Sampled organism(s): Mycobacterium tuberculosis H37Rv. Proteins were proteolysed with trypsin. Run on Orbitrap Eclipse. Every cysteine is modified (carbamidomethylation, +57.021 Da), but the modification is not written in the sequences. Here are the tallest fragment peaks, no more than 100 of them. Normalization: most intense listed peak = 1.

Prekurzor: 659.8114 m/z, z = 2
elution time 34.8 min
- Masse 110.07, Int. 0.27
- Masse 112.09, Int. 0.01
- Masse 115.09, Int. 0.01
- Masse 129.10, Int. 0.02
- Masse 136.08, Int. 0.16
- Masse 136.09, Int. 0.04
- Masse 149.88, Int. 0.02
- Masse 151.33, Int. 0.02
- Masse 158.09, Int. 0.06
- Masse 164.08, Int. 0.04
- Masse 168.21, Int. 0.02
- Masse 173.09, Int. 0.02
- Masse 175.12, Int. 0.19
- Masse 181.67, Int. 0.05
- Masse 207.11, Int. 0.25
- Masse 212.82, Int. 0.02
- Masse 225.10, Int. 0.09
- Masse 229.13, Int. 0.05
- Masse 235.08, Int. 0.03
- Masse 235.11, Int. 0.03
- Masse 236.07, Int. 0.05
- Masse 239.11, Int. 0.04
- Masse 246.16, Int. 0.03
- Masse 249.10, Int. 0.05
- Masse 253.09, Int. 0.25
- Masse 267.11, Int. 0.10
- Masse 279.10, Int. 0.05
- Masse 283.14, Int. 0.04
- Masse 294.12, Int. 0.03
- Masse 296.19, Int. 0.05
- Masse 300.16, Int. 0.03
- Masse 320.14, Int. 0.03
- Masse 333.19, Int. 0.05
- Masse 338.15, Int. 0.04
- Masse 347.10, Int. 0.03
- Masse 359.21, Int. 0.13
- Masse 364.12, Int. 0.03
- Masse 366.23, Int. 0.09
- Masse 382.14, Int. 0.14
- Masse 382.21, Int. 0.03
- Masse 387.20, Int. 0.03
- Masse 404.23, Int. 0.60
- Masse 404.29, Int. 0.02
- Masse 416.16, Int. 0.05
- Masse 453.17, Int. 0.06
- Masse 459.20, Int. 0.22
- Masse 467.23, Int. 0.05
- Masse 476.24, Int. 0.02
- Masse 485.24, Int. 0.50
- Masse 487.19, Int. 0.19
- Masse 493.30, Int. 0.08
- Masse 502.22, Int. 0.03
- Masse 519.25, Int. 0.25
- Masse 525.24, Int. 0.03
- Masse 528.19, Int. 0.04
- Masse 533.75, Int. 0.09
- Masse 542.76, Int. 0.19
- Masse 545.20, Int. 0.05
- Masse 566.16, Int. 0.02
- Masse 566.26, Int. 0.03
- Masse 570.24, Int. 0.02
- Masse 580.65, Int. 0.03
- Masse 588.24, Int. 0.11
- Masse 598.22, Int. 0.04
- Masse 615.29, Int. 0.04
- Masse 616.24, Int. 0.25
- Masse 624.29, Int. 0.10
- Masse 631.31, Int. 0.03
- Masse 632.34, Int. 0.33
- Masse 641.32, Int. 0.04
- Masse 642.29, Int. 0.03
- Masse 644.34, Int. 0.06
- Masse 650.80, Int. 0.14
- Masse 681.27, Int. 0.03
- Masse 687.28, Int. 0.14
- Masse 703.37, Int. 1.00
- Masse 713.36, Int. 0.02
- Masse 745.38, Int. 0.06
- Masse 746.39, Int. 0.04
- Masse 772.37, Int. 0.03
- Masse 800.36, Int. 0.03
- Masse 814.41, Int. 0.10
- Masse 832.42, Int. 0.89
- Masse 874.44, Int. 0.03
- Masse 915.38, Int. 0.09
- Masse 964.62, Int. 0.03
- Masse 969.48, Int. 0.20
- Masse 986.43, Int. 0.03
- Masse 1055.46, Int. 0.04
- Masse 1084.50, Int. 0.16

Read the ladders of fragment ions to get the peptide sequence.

The precursor, m/z 659.8114 with charge state 2+, has neutral mass 1317.608 Da.

The y ions, taken from the C-terminus, build up from water plus a proton (19.018):
y1 175.12: +156.10 = R
y2 246.16: +71.04 = A
y3 333.19: +87.03 = S
y4 404.23: +71.04 = A
y5 519.25: +115.02 = D
y6 632.34: +113.09 = L/I
y7 703.37: +71.03 = A
y8 832.42: +129.05 = E
y9 969.48: +137.06 = H
y10 1084.50: +115.02 = D
Subtract the last y ion from the whole peptide (MH+): 234.12 = a mass that would fit A + Y, or F + S, or H + P

Starting from a proton (1.007), the b series reads from the N-terminus:
b2 235.11: +234.10 = a mass that would fit A + Y, or F + S, or H + P
b4 487.19: +252.08 = a mass that would fit D + H
b5 616.24: +129.05 = E
b6 687.28: +71.04 = A
b7 800.36: +113.08 = L/I
b8 915.38: +115.02 = D

These steps get as far as <gap 234.10>DHEALDASAR, leaving the gaps open. Leu and Ile weigh the same, so both are written L.

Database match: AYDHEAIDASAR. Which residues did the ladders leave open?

AY weighs 234.100, for the gap of 234.10.
Its calculated mass is 1317.595 Da, and the precursor gives 1317.608.

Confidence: 0.90
Explained peaks: 175.12 (y1+), 246.16 (y2+), 333.19 (y3+), 404.23 (y4+), 519.25 (y5+), 632.34 (y6+), 703.37 (y7+), 832.42 (y8+), 969.48 (y9+), 485.24 (y9++), 1084.50 (y10+), 542.76 (y10++), 624.29 (y11++), 235.11 (b2+), 487.19 (b4+), 616.24 (b5+), 687.28 (b6+), 800.36 (b7+), 915.38 (b8+), 158.09 (y1-NH3+), 229.13 (y2-NH3+), 387.20 (y4-NH3+), 502.22 (y5-NH3+), 814.41 (y8-H2O+), 476.24 (y9-H2O++), 533.75 (y10-H2O++), 207.11 (a2+), 459.20 (a4+), 588.24 (a5+), 650.80 (precursor-H2O++), 225.10 (int. DH-CO), 239.11 (int. HE-CO), 249.10 (int. HE-H2O), 253.09 (int. DH), 267.11 (int. HE), 279.10 (int. YD), 300.16 (int. AID), 320.14 (int. HEA-H2O), 338.15 (int. HEA), 364.12 (int. DHE-H2O), 382.14 (int. DHE), 416.16 (int. YDH), 453.17 (int. DHEA), 545.20 (int. YDHE), 110.07 (immonium H), 112.09 (immonium R-NH3), 136.08 (immonium Y)